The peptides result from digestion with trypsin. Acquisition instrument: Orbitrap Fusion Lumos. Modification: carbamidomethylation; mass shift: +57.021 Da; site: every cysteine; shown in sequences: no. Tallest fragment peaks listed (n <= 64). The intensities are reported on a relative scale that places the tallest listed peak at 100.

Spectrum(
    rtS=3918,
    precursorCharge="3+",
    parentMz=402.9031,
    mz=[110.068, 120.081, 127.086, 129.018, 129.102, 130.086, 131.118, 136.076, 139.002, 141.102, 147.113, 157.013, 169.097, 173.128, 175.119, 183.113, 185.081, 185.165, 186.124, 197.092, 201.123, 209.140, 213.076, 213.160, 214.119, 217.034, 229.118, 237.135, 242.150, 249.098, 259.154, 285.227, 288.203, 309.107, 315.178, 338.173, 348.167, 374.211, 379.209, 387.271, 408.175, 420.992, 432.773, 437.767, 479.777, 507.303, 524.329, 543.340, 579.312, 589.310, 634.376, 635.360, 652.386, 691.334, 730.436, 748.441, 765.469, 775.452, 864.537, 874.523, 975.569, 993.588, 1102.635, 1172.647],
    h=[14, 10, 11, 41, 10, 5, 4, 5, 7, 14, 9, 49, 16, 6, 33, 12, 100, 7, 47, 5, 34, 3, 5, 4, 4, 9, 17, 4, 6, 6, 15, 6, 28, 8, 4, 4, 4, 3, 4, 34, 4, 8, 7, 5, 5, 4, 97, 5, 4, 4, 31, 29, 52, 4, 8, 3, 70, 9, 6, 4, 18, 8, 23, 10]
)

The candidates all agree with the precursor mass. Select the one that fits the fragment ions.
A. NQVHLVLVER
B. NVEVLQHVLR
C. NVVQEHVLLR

The answer is B.

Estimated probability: 99%
Peak annotations: Imm-H at 110.068 | y1 at 175.119 | int VL-CO at 185.165 | a2 at 186.124 | b2-NH3 at 197.092 | int VE-CO at 201.123 | int HV-CO at 209.140 | int VL at 213.160 | b2 at 214.119 | int VE at 229.118 | int HV at 237.135 | int LQ at 242.150 | y2 at 288.203 | int LQH at 379.209 | y3 at 387.271 | y7^2 at 432.773 | y4-NH3 at 507.303 | y4 at 524.329 | y5-NH3 at 635.360 | y5 at 652.386 | y6-NH3 at 748.441 | y6 at 765.469 | y7 at 864.537 | y8-H2O at 975.569 | y8 at 993.588